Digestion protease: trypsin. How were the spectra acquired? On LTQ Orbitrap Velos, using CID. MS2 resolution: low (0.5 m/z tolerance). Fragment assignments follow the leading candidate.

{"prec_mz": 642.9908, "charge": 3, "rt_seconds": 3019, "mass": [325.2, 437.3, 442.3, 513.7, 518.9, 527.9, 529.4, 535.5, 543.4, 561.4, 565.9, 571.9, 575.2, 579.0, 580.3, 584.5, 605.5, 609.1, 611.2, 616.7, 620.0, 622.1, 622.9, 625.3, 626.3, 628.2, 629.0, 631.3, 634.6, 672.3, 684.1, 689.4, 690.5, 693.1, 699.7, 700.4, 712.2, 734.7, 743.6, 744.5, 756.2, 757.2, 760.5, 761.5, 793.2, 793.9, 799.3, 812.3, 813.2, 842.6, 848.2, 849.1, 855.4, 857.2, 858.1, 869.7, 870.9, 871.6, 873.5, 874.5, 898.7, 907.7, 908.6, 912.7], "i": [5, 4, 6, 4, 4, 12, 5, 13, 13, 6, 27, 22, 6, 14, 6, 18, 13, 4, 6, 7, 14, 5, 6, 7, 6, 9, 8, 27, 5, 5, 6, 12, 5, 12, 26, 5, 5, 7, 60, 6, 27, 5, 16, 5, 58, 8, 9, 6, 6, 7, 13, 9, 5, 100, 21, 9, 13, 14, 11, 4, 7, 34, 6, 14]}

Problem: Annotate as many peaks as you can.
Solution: 442.3 b4, 543.4 y9++ or b5, 571.9 y15+++, 579.0 y10++, 605.5 y16+++, 628.2 y11++, 672.3 b6, 693.1 y12++, 743.6 y13++, 793.2 y14++, 842.6 b8, 857.2 y15++, 907.7 y16++

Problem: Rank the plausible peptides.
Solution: ITQVTEVAGMDDELHIR (0.99)

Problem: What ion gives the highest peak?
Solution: The peak at m/z 857.2 comes from y15++, that is, the last 15 residues (QVTEVAGMDDELHIR), charge 2+.

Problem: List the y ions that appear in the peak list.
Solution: y10, y11, y12, y13, y14, y15 and y16.

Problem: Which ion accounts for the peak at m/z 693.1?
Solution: The peak at m/z 693.1 is y12++: the last 12 residues (EVAGMDDELHIR), charge 2+.

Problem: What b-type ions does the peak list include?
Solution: b4, b6 and b8.